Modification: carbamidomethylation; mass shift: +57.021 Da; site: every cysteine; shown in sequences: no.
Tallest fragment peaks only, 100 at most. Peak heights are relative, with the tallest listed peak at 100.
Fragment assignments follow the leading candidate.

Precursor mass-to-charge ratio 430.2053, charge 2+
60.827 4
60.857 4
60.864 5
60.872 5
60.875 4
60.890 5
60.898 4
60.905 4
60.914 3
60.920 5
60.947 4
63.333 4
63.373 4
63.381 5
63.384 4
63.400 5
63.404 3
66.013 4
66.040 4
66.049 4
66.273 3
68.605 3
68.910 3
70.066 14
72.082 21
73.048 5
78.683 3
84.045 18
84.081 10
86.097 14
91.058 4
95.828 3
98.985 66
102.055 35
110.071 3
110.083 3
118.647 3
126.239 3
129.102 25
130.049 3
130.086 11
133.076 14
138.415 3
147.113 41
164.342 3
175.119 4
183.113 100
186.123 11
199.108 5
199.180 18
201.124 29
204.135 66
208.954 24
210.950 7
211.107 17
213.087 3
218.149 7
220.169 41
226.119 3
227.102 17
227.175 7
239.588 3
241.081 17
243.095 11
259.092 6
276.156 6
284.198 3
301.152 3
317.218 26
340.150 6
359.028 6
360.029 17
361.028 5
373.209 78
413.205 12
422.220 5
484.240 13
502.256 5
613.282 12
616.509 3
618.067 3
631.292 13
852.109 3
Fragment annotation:
| m/z | ion |
|---|---|
| 147.11 | y1+ |
| 276.16 | y2+ |
| 373.21 | y3+ |
| 502.26 | y4+ |
| 631.29 | y5+ |
| 129.10 | y1-H2O+ |
| 130.09 | y1-NH3+ |
| 484.24 | y4-H2O+ |
| 613.28 | y5-H2O+ |
| 211.11 | b2-H2O+ |
| 340.15 | b3-H2O+ |
| 102.06 | a1+ |
| 201.12 | a2+ |
| 70.07 | immonium P |
| 72.08 | immonium V |
| 84.05 | immonium E-H2O |
| 84.08 | immonium K-NH3 |
Sequence: EVEEPEK [0.99]
Modifications: none; Molecular formula: C36H58N8O16; Bond coverage: 5 of 6; Protein: Ryanodine receptor (RyR, Q24498); Neutral mass: 858.396 Da; Residues the ladder does not order: E1-V2

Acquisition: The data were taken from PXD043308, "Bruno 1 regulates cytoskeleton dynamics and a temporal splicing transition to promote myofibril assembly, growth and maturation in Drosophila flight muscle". Derived from Drosophila melanogaster. Proteins were subjected to digestion with trypsin. Peptides were fragmented with HCD and the spectra were recorded on Q Exactive HF.